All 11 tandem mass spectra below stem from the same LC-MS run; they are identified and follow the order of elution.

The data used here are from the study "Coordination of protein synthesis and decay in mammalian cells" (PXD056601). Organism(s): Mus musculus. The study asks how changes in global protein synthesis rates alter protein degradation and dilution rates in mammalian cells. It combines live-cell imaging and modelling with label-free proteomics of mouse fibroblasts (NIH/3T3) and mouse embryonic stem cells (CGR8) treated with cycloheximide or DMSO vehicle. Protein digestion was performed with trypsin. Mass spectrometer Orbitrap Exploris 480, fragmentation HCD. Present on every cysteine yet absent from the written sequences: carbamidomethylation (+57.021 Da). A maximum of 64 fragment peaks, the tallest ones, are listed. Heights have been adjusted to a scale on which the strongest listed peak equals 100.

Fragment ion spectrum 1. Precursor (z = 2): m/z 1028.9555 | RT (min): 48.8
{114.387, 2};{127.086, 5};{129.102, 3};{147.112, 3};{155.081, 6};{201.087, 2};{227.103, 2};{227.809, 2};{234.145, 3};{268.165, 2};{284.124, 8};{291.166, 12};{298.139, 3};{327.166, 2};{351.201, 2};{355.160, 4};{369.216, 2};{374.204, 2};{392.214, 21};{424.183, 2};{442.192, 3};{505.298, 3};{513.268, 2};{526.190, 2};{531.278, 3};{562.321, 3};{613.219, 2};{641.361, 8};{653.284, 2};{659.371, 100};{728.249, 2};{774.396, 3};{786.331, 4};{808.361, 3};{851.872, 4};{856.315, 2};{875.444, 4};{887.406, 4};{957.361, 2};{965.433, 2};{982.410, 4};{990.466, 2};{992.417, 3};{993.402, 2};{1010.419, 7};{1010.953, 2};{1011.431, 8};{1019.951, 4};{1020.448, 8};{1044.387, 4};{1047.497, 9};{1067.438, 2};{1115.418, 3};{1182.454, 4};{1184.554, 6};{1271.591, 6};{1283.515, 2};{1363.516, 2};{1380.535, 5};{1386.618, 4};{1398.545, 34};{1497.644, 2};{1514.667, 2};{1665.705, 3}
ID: GPEASTQDSHGDTDPGLTGSK (very strong)
Monoisotopic mass: 2055.8981 Da
Precursor mass error: -0.8 ppm
Matched intensity: 90%
Species: Mus musculus
Neutral mass: 2055.896 Da
Matched peaks: 659.371 -> y7, 1398.545 -> b14, 392.214 -> y4, 291.166 -> y3, 1047.497 -> y11, 284.124 -> b3, 1020.448 -> prec-NH3²⁺, 641.361 -> y7-H2O, 1011.431 -> b10 M+1, 1010.419 -> b10, 155.081 -> b2, 1184.554 -> y12, 1271.591 -> y13, 127.086 -> a2, 1380.535 -> b14-H2O, 1019.951 -> prec-H2O²⁺, 355.160 -> b4, 1182.454 -> b12, 786.331 -> b8, 1386.618 -> y14, 887.406 -> y18²⁺, 851.872 -> y17²⁺, 875.444 -> y9, 298.139 -> internal-PEA, 234.145 -> y2, 129.102 -> y1-H2O, 147.112 -> y1, 505.298 -> y5, 442.192 -> b5, 562.321 -> y6, 774.396 -> y8, 992.417 -> b10-H2O, 808.361 -> y16²⁺, 1665.705 -> b17, 227.103 -> internal-PE, 513.268 -> internal-PGLTGS, 653.284 -> b7-H2O, 1497.644 -> y15-NH3, 327.166 -> a4, 424.183 -> b5-H2O, 1067.438 -> b11, 369.216 -> internal-PGLT, 268.165 -> internal-PGL, 993.402 -> b10-NH3, 990.466 -> y10, 1514.667 -> y15, 1283.515 -> b13, 374.204 -> y4-H2O, 201.087 -> internal-EA

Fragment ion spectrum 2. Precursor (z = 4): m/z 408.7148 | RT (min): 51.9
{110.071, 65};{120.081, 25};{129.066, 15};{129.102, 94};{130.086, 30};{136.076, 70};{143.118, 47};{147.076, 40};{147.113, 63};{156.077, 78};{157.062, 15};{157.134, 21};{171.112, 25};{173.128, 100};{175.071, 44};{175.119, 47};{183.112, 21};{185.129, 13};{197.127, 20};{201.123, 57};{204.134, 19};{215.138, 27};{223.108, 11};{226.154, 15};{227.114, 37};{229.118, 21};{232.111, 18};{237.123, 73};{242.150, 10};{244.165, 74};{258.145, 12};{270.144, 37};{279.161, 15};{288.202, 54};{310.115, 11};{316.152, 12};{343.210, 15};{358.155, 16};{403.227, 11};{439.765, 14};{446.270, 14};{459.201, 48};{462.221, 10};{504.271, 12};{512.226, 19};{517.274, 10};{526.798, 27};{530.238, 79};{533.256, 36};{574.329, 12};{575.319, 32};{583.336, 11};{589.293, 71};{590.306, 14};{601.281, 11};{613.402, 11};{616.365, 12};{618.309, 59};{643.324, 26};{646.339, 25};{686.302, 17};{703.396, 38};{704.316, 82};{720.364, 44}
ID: TYSDISSHQGALKPK (strong)
Monoisotopic mass: 1630.8315 Da
Precursor mass error: -0.9 ppm
Matched intensity: 28%
Species: Mus musculus
Neutral mass: 1630.830 Da
Matched peaks: 129.102 -> y1-H2O, 244.165 -> y2, 237.123 -> a2, 136.076 -> Y immonium, 110.071 -> H immonium, 147.113 -> y1, 130.086 -> y1-NH3, 526.798 -> y10²⁺, 226.154 -> y2-H2O, 439.765 -> y8²⁺, 574.329 -> y11-H2O²⁺, 316.152 -> internal-SDI, 583.336 -> y11²⁺, 613.402 -> y6, 242.150 -> internal-GAL

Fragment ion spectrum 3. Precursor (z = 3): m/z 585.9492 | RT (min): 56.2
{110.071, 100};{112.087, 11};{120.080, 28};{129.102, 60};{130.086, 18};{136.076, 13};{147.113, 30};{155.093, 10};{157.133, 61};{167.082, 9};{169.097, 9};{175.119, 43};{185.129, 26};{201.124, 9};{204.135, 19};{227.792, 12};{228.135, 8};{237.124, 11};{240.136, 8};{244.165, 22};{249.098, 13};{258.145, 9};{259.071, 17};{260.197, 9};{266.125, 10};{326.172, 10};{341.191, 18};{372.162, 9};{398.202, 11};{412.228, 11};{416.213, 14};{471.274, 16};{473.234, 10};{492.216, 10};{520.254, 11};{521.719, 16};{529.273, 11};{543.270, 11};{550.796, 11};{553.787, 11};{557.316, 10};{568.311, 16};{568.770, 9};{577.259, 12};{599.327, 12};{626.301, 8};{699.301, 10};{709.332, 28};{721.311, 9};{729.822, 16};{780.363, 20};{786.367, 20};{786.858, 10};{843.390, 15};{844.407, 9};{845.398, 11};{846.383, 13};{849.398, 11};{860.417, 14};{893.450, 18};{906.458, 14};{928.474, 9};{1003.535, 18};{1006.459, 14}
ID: ALLNNSHYYHMAHGK (very strong)
Monoisotopic mass: 1754.8311 Da
Precursor mass error: -3.0 ppm
Matched intensity: 42%
Species: Mus musculus
Neutral mass: 1754.826 Da
Matched peaks: 110.071 -> H immonium, 157.133 -> a2, 129.102 -> y1-H2O, 147.113 -> y1, 185.129 -> b2, 786.367 -> y13²⁺, 204.135 -> y2, 130.086 -> y1-NH3, 341.191 -> y3, 729.822 -> y12²⁺, 843.390 -> y7, 1006.459 -> y8, 136.076 -> Y immonium, 412.228 -> y4, 543.270 -> y5, 266.125 -> internal-AHG, 721.311 -> y12-NH3²⁺

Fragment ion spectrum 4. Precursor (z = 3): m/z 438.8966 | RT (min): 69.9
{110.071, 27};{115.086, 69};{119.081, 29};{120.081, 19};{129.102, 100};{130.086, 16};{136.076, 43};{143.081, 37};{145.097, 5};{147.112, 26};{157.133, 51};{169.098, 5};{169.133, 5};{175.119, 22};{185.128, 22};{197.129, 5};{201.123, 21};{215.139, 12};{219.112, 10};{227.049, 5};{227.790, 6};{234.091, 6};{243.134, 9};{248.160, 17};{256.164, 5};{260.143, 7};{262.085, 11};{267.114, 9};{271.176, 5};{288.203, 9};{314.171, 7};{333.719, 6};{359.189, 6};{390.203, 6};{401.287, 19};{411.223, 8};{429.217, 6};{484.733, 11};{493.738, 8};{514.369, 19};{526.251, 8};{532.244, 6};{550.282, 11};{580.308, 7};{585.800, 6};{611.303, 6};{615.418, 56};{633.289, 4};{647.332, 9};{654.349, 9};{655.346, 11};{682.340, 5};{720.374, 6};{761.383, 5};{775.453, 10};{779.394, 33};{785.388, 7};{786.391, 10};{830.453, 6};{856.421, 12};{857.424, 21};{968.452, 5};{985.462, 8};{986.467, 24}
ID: LYMKPASFETK (very strong)
Monoisotopic mass: 1313.6690 Da
Precursor mass error: -0.8 ppm
Matched intensity: 28%
Neutral mass: 1313.668 Da
Matched peaks: 129.102 -> y1-H2O, 136.076 -> Y immonium, 779.394 -> y7, 147.112 -> y1, 120.081 -> F immonium, 248.160 -> y2, 130.086 -> y1-NH3, 611.303 -> y5, 359.189 -> y3-H2O, 390.203 -> y7²⁺, 682.340 -> y6, 761.383 -> y7-H2O
Likely also present: AAALEAMKDYTK (3+, m/z 437.89): 143.081 -> b2, 411.223 -> y3, 526.251 -> y4, 654.349 -> y5, 785.388 -> y6, 856.421 -> y7, 985.462 -> y8

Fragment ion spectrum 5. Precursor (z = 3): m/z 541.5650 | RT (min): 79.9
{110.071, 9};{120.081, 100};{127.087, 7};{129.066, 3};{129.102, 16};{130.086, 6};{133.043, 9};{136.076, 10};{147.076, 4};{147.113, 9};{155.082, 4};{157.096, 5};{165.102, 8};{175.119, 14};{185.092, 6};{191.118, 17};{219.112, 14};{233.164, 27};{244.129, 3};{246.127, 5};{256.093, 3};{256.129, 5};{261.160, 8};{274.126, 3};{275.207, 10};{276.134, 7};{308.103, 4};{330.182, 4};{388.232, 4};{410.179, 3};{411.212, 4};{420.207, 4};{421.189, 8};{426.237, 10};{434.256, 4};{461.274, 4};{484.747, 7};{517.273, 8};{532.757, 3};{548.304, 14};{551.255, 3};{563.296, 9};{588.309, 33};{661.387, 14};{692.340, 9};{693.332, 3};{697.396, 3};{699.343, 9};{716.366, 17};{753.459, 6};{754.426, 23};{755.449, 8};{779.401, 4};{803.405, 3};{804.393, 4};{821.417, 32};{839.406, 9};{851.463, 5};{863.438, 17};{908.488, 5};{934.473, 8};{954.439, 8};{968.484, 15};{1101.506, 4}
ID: M(ox)TGSEFDFEEMKR (very strong)
Monoisotopic mass: 1621.6752 Da
Precursor mass error: -1.3 ppm
Matched intensity: 26%
Species: Mus musculus
Neutral mass: 1621.673 Da
Matched peaks: 120.081 -> F immonium, 175.119 -> y1, 563.296 -> y4, 692.340 -> y5, 839.406 -> y6, 954.439 -> y7, 185.092 -> b2-CH4SO, 1101.506 -> y8, 420.207 -> y6²⁺, 434.256 -> y3, 551.255 -> y8²⁺
Likely also present: FAFQAEVNR (2+, m/z 541.27): 219.112 -> b2, 388.232 -> y3, 517.273 -> y4, 588.309 -> y5, 716.366 -> y6, 863.438 -> y7, 934.473 -> y8

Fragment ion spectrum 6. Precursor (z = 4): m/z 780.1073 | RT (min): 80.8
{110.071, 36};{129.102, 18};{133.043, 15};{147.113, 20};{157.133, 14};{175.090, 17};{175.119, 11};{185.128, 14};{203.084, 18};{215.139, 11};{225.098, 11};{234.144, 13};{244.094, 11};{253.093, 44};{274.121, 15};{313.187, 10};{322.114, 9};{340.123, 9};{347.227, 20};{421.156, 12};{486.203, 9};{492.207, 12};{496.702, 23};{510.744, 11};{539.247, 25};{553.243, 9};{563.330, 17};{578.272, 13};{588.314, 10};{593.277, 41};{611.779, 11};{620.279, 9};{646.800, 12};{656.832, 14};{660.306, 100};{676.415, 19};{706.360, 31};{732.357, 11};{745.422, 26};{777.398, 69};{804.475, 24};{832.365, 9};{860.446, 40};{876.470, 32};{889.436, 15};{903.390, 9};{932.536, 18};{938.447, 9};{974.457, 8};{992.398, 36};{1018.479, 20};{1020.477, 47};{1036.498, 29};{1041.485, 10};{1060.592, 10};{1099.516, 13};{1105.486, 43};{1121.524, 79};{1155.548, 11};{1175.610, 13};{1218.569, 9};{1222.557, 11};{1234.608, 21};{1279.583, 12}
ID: DHSSPFYSPSHNGLLADHHESLDNDVAR (strong)
Monoisotopic mass: 3116.3973 Da
Precursor mass error: +0.9 ppm
Matched intensity: 15%
Species: Mus musculus
Neutral mass: 3116.400 Da
Matched peaks: 253.093 -> b2, 110.071 -> H immonium, 1018.479 -> y9, 889.436 -> y8, 578.272 -> y10²⁺, 646.800 -> y11²⁺, 225.098 -> a2, 175.119 -> y1, 1155.548 -> y10, 938.447 -> y17²⁺, 340.123 -> b3, 322.114 -> b3-H2O
Likely also present: LAQIHIQQQDQCVAITEESK (3+, m/z 780.39): 147.113 -> y1, 185.128 -> b2, 234.144 -> y2, 313.187 -> b3, 563.330 -> b5, 593.277 -> y5, 676.415 -> b6, 706.360 -> y6, 777.398 -> y7, 804.475 -> b7, 876.470 -> y8, 932.536 -> b8, 1036.498 -> y9, 1060.592 -> b9, 1175.610 -> b10, 1279.583 -> y11

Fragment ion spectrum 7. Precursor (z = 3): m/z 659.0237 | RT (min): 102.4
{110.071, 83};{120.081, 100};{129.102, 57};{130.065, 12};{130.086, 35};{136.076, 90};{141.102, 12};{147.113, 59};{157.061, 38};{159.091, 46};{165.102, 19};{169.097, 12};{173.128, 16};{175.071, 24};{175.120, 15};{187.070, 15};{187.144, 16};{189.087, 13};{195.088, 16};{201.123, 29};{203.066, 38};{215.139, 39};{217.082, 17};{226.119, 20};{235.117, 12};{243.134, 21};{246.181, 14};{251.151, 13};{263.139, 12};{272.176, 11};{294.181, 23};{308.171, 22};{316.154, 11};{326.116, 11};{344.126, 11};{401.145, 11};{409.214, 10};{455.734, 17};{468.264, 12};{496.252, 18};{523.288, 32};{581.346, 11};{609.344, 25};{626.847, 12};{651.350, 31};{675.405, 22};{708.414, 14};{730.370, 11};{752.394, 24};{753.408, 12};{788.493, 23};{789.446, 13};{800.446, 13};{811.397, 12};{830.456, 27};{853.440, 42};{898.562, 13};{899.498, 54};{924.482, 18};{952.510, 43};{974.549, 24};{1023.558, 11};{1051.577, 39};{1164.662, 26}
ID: SDISTLGHLVVTTQGGYVK (very strong)
Monoisotopic mass: 1974.0422 Da
Precursor mass error: +3.6 ppm
Matched intensity: 56%
Species: Mus musculus
Neutral mass: 1974.049 Da
Matched peaks: 136.076 -> Y immonium, 110.071 -> H immonium, 147.113 -> y1, 129.102 -> y1-H2O, 952.510 -> y9, 853.440 -> y8, 1051.577 -> y10, 215.139 -> internal-TL, 203.066 -> b2, 130.086 -> y1-NH3, 523.288 -> y5, 651.350 -> y6, 201.123 -> internal-IS, 830.456 -> y16²⁺, 1164.662 -> y11, 752.394 -> y7, 175.071 -> a2, 308.171 -> internal-LGH, 924.482 -> b9, 187.144 -> internal-TL-CO, 195.088 -> internal-GH, 173.128 -> internal-IS-CO, 246.181 -> y2, 189.087 -> internal-ST, 251.151 -> internal-HL, 811.397 -> b8, 263.139 -> internal-YV, 1023.558 -> b10, 316.154 -> b3

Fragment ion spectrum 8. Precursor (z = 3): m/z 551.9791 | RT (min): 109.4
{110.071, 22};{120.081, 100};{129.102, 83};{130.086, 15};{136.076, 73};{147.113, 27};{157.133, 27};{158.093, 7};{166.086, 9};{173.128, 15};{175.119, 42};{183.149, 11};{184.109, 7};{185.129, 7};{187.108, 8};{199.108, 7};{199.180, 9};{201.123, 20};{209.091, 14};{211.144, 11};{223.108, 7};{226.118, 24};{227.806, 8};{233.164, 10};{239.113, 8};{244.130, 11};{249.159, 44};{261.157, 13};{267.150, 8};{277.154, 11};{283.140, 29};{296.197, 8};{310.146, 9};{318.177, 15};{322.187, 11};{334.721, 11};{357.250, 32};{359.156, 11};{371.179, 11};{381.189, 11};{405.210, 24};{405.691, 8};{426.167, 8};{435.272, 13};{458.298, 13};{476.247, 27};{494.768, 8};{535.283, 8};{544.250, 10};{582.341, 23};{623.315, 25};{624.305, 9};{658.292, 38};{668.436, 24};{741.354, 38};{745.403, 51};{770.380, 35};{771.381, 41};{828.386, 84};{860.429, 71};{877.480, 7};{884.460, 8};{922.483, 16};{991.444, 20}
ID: ISLPGQMTGTPITPLK (strong)
Monoisotopic mass: 1652.9171 Da
Precursor mass error: -1.0 ppm
Matched intensity: 18%
Species: Mus musculus
Neutral mass: 1652.915 Da
Matched peaks: 129.102 -> y1-H2O, 357.250 -> y3, 147.113 -> y1, 668.436 -> y6, 201.123 -> b2, 130.086 -> y1-NH3, 173.128 -> a2, 458.298 -> y4, 334.721 -> y6²⁺, 296.197 -> b3-H2O
Likely also present: THAAYNLLFFASGGGK (3+, m/z 551.95): 239.113 -> b2, 261.157 -> y3, 318.177 -> y4, 381.189 -> b4, 405.210 -> y5, 476.247 -> y6, 544.250 -> b5, 623.315 -> y7, 658.292 -> b6, 770.380 -> y8, 771.381 -> b7, 884.460 -> b8

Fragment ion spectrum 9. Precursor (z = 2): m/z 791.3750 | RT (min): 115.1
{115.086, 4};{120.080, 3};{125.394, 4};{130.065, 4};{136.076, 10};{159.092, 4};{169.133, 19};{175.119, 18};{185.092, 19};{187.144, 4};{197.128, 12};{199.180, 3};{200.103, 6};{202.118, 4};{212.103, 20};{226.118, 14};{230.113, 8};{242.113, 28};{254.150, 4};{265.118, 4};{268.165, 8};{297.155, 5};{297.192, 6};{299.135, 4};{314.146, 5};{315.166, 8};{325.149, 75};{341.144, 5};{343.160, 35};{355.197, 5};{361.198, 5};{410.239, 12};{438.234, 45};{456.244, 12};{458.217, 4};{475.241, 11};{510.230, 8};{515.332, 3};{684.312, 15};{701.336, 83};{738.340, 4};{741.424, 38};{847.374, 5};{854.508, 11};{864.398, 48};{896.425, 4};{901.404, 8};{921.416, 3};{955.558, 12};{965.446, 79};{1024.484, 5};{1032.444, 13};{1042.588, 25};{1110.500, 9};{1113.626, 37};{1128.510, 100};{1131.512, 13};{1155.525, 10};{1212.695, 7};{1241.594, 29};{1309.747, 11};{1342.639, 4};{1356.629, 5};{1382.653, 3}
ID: AQNIMQSFENPFR (strong)
Monoisotopic mass: 1580.7406 Da
Precursor mass error: -3.2 ppm
Matched intensity: 7%
Species: Mus musculus
Neutral mass: 1580.735 Da
Matched peaks: 175.119 -> y1, 1032.444 -> b9-NH3, 1155.525 -> y9, 200.103 -> b2, 314.146 -> b3, 1024.484 -> y8, 896.425 -> y7, 120.080 -> F immonium, 1382.653 -> y11
Likely also present: WSPVASTLPELVQR (2+, m/z 791.93): 515.332 -> y4, 741.424 -> y6, 854.508 -> y7, 955.558 -> y8, 1042.588 -> y9, 1113.626 -> y10, 1212.695 -> y11, 1309.747 -> y12

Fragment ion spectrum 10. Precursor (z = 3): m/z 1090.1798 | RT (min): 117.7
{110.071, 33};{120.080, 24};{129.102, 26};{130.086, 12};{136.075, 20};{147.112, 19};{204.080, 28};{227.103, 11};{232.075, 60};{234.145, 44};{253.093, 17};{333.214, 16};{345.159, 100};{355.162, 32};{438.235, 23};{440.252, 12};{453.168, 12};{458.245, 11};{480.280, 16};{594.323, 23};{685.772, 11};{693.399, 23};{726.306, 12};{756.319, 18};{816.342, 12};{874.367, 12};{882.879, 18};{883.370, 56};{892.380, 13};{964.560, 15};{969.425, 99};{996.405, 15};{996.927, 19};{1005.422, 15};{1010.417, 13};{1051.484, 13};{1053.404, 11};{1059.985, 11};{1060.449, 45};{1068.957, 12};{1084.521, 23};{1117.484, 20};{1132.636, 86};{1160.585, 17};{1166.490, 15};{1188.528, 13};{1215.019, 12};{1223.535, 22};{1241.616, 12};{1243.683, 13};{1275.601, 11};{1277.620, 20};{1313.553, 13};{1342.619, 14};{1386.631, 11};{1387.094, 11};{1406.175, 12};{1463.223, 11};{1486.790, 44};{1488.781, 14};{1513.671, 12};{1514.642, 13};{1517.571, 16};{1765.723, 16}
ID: QGSATDNVCHLFAEHDPEQPASAIVNFVSK (strong)
Monoisotopic mass: 3267.5255 Da
Precursor mass error: -2.4 ppm
Matched intensity: 54%
Species: Mus musculus
Neutral mass: 3267.518 Da
Matched peaks: 1132.636 -> y11, 883.370 -> b16-NH3²⁺, 1060.449 -> b19-NH3²⁺, 234.145 -> y2, 1486.790 -> y14, 110.071 -> H immonium, 355.162 -> internal-PEQ, 129.102 -> y1-H2O, 120.080 -> F immonium, 693.399 -> y6, 594.323 -> y5, 1084.521 -> prec-NH3³⁺, 1223.535 -> b23-NH3²⁺, 1117.484 -> b20²⁺, 147.112 -> y1, 756.319 -> b8-NH3, 882.879 -> b16-H2O²⁺, 253.093 -> internal-HD, 333.214 -> y3, 1765.723 -> b16-NH3, 480.280 -> y4, 996.405 -> b18-NH3²⁺, 1166.490 -> b11-NH3, 964.560 -> y9, 1313.553 -> b12-NH3, 1243.683 -> y12-NH3, 440.252 -> internal-PASAI, 1068.957 -> b19²⁺, 130.086 -> y1-NH3, 1463.223 -> y26²⁺, 227.103 -> internal-PE, 1386.631 -> b26-NH3²⁺, 1053.404 -> b10-NH3

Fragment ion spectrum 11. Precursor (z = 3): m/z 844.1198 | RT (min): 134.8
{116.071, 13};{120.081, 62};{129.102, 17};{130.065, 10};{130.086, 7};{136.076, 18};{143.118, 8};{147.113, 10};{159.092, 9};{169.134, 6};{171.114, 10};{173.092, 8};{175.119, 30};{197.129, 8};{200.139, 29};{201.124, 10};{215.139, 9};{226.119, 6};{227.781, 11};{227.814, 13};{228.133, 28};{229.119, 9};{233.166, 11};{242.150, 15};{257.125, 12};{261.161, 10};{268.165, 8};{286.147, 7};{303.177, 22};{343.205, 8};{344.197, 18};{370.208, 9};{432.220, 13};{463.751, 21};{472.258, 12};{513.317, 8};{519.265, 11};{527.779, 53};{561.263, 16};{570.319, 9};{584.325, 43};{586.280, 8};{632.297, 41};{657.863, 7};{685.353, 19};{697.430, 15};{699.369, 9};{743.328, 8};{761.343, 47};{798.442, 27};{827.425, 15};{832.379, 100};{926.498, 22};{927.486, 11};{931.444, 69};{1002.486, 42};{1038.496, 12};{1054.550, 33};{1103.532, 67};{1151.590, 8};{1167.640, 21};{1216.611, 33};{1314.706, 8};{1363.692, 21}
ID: NLDKDVLQQLFLTAVAEAEEQR (strong)
Monoisotopic mass: 2529.3075 Da
Precursor mass error: +11.9 ppm
Matched intensity: 80%
Species: Mus musculus
Neutral mass: 2529.338 Da
Matched peaks: 832.379 -> y7, 931.444 -> y8, 1103.532 -> y10, 120.081 -> F immonium, 527.779 -> b9²⁺, 761.343 -> y6, 584.325 -> b10²⁺, 1002.486 -> y9, 632.297 -> y5, 1054.550 -> b9, 1216.611 -> y11, 175.119 -> y1, 200.139 -> a2, 228.133 -> b2, 798.442 -> b7, 926.498 -> b8, 303.177 -> y2, 1167.640 -> b10, 463.751 -> b8²⁺, 1363.692 -> y12, 685.353 -> b6, 561.263 -> y4, 242.150 -> internal-LQ, 432.220 -> y3, 257.125 -> internal-QQ, 519.265 -> b9-NH3²⁺, 233.166 -> internal-LF-CO, 261.161 -> internal-LF, 201.124 -> internal-LD-CO, 171.114 -> internal-AV, 215.139 -> internal-LT, 370.208 -> internal-LQQ, 229.119 -> internal-LD, 173.092 -> internal-TA, 743.328 -> y6-H2O, 586.280 -> b5, 197.129 -> internal-LT-H2O, 143.118 -> internal-AV-CO, 1314.706 -> b11, 286.147 -> y2-NH3, 657.863 -> b11²⁺